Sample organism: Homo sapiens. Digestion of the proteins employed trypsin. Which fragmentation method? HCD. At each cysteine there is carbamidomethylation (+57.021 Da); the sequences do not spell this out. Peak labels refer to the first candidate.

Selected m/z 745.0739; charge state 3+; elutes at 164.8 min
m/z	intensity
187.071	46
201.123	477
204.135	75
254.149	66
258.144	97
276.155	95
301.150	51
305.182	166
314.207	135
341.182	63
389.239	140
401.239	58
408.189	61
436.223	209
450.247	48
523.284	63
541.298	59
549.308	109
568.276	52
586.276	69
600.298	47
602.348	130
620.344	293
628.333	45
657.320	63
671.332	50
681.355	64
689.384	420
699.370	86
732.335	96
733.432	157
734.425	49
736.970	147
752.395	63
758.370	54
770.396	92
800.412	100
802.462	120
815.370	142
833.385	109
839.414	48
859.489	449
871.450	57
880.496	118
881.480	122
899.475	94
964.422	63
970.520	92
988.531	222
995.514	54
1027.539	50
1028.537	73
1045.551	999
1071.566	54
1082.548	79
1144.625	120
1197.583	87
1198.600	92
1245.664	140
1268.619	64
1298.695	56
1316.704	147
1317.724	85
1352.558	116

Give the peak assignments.
y2 +EK at 276.16 | y3 +I at 389.24 | y5 +NV at 602.35 | y6 +S at 689.38 | y7 +I at 802.46 | y8 +G at 859.49 | y10 +GQ[+0.9840] at 1045.55 | y10^2 at 523.28 | y11 +V at 1144.63 | y13 +AT at 1316.70 | b2 +SI at 201.12 | b3 +L at 314.21 | b4 +S at 401.24 | b11 at 988.53 | b14 +TVG at 1245.66 | y2-18 at 258.14 | y10-18 at 1027.54 | y13-18 at 1298.70 | b6-18 at 541.30 | b7-18 at 628.33 | b8-18 at 699.37 | b9-18 at 800.41 | b10-18 at 899.48 | b11-18 at 970.52 | b12-18 at 1071.57 | int GQ[+0.9840] at 187.07 | int SNV at 301.15

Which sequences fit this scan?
{"SILSSASATVATVGQ[+0.9840]GISNVIEK": "99%"}

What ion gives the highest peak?
Peak m/z 1045.551 -> y10: the last 10 residues (GQGISNVIEK), charge 1+.

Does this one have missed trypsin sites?
Zero.

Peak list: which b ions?
b2, b3, b4, b11 and b14.

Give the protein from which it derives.
Protein FAM114A2 (FAM114A2, Q9NRY5), residues 91 to 113.